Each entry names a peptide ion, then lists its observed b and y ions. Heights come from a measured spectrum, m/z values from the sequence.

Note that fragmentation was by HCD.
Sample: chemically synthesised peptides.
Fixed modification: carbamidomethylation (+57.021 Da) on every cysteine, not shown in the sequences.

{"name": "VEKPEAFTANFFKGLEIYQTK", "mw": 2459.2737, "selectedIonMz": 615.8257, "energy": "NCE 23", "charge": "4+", "mass": [744.398, 779.917, 687.377, 830.441, 613.843, 451.735, 539.282, 654.346, 744.728, 781.409, 787.742, 801.414, 229.118, 401.211, 487.253, 544.275, 553.963, 652.366, 904.965, 603.645, 902.462, 951.515], "relInt": [100, 73, 40, 40, 33, 27, 20, 20, 20, 20, 20, 20, 13, 13, 13, 13, 13, 13, 13, 7, 7, 7], "assignment": ["y12++", "y13++", "y11++", "y14++", "y10++", "b8++", "y4", "b6", "y19+++", "y6", "y20+++", "b7", "b2", "b7++", "b9++", "b10++", "y14+++", "y5", "b16++", "b16+++", "b8", "y8"]}

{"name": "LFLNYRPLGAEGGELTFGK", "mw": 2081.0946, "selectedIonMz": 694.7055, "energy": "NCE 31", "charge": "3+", "mass": [911.478, 854.936, 261.160, 985.013, 797.915, 351.203, 204.134, 808.420, 452.250, 694.377, 565.334, 694.870, 716.383, 937.463, 147.113, 1275.658, 751.398, 1065.521, 807.451, 374.244, 638.333, 759.391, 1074.609], "relInt": [100, 56, 44, 23, 19, 18, 16, 15, 12, 9, 7, 6, 6, 6, 5, 5, 4, 4, 3, 2, 1, 1, 1], "assignment": ["y17++", "y16++", "b2", "y18++", "y15++", "y3", "y2", "y8", "y4", "y6", "y5", "b13++", "y14++", "y9", "y1", "y13", "y7", "y11", "b6", "b3", "y13++", "b14++", "b9"]}

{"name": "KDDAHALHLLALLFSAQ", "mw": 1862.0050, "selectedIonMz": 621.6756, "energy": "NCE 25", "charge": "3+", "mass": [147.076, 706.406, 779.941, 858.975, 823.457, 649.864, 218.114, 305.146, 593.322, 452.214, 557.804, 244.129, 501.262, 565.298], "relInt": [100, 70, 59, 57, 52, 43, 34, 16, 14, 8, 4, 2, 2, 2], "assignment": ["y1", "b13++", "b14++", "b16++", "b15++", "b12++", "y2", "y3", "b11++", "y4", "b10++", "b2", "b9++", "y5"]}

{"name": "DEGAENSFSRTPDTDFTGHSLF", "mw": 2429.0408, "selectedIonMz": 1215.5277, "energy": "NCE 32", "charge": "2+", "mass": [1076.446, 1032.930, 503.261, 1093.454, 302.098, 1132.988, 560.283, 1024.473, 808.399, 1406.582, 1194.502, 661.330, 1158.014, 373.135, 1236.553, 964.401, 245.077, 502.178, 964.942, 703.253, 616.221, 923.426, 1622.656, 166.086], "relInt": [100, 72, 42, 36, 32, 32, 28, 26, 24, 22, 21, 19, 19, 17, 15, 10, 8, 8, 8, 7, 6, 6, 6, 4], "assignment": ["b20++", "b19++", "y4", "b10", "b3", "b21++", "y5", "y9", "y7", "b13", "b11", "y6", "y21++", "b4", "y11", "b18++", "b2", "b5", "y17++", "b7", "b6", "y8", "b15", "y1"]}

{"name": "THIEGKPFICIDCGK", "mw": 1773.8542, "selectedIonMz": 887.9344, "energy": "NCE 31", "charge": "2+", "mass": [1109.512, 239.114, 352.198, 364.165, 752.307, 1423.671, 666.357, 1536.755, 481.241, 479.192, 1294.628, 768.881, 865.391, 837.411, 204.134, 1237.607, 538.262, 592.276, 1411.704, 147.113, 1023.562, 1012.459, 910.478, 706.356, 1183.593], "relInt": [100, 96, 65, 31, 27, 27, 25, 25, 23, 22, 22, 15, 15, 11, 10, 10, 9, 9, 9, 8, 8, 7, 6, 5, 5], "assignment": ["y9", "b2", "b3", "y3", "y6", "y12", "b6", "y13", "b4", "y4", "y11", "y13++", "y7", "y14++", "y2", "y10", "b5", "y5", "b12", "y1", "b9", "y8", "b8", "b12++", "b10"]}

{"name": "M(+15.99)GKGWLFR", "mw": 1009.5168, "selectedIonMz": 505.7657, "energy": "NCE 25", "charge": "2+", "mass": [678.372, 403.737, 175.119, 333.159, 435.271, 621.351, 205.064, 322.187, 806.467, 863.489, 689.344, 836.412, 390.181, 432.248, 576.260], "relInt": [100, 34, 27, 15, 15, 15, 12, 12, 10, 10, 7, 7, 5, 5, 5], "assignment": ["y5", "y6++", "y1", "b3", "y3", "y4", "b2", "y2", "y6", "y7", "b6", "b7", "b4", "y7++", "b5"]}

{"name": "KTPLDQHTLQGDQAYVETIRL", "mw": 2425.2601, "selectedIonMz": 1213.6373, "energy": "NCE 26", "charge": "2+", "mass": [1099.066, 555.314, 1149.590, 1092.605, 502.335, 820.431, 1264.653, 1148.090, 1334.670, 1034.563, 1162.621, 631.377, 893.509, 921.479, 1392.712, 730.446, 936.484, 964.546, 288.203, 683.372, 993.998, 1505.796], "relInt": [100, 33, 28, 20, 11, 11, 11, 9, 9, 8, 8, 7, 7, 6, 6, 5, 5, 5, 4, 4, 4, 4], "assignment": ["y19++", "b5", "y20++", "y9", "y4", "b7", "y11", "b20++", "b12", "b9", "b10", "y5", "y7", "b8", "y12", "y6", "y16++", "y8", "y2", "b6", "y17++", "y13"]}

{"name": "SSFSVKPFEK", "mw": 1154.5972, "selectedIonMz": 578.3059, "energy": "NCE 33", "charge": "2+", "mass": [520.277, 834.472, 491.274, 648.372, 747.440, 981.540, 534.790, 147.113, 175.071, 417.740, 276.155, 409.172, 322.140, 423.224, 1009.499, 880.456, 374.224, 508.240, 733.388, 1068.572, 636.335], "relInt": [100, 71, 53, 42, 25, 25, 24, 22, 22, 20, 12, 10, 9, 7, 5, 4, 3, 3, 2, 2, 1], "assignment": ["y4", "y7", "y8++", "y5", "y6", "y8", "y9++", "y1", "b2", "y7++", "y2", "b4", "b3", "y3", "b9", "b8", "y6++", "b5", "b7", "y9", "b6"]}

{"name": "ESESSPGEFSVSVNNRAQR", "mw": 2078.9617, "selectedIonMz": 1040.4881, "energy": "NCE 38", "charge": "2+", "mass": [175.119, 780.898, 639.339, 217.082, 867.930, 374.215, 303.178, 824.414, 975.967, 758.402, 944.502, 1560.788, 1130.603, 644.359, 346.124, 565.805], "relInt": [100, 85, 62, 61, 51, 43, 22, 20, 20, 17, 17, 17, 15, 13, 11, 11], "assignment": ["y1", "y14++", "y11++", "b2", "y16++", "y3", "y2", "y15++", "y18++", "y6", "y8", "y14", "y10", "y5", "b3", "y10++"]}

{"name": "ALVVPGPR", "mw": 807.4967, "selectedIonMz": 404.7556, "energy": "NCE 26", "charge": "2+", "mass": [426.246, 624.383, 185.128, 284.197, 525.314, 213.627, 383.265, 263.161, 329.193], "relInt": [100, 60, 37, 37, 35, 11, 3, 2, 2], "assignment": ["y4", "y6", "b2", "b3", "y5", "y4++", "b4", "y5++", "y3"]}

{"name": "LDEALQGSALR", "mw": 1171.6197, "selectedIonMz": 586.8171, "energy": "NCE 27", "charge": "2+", "mass": [631.352, 503.294, 744.436, 429.198, 229.118, 815.473, 358.161, 944.516, 542.282, 1059.543, 446.272, 670.341, 472.762, 359.240, 175.119, 288.203, 372.722, 316.180, 530.275], "relInt": [100, 91, 59, 49, 41, 34, 26, 24, 19, 15, 10, 9, 8, 7, 6, 4, 4, 3, 1], "assignment": ["y6", "y5", "y7", "b4", "b2", "y8", "b3", "y9", "b5", "y10", "y4", "b6", "y9++", "y3", "y1", "y2", "y7++", "y6++", "y10++"]}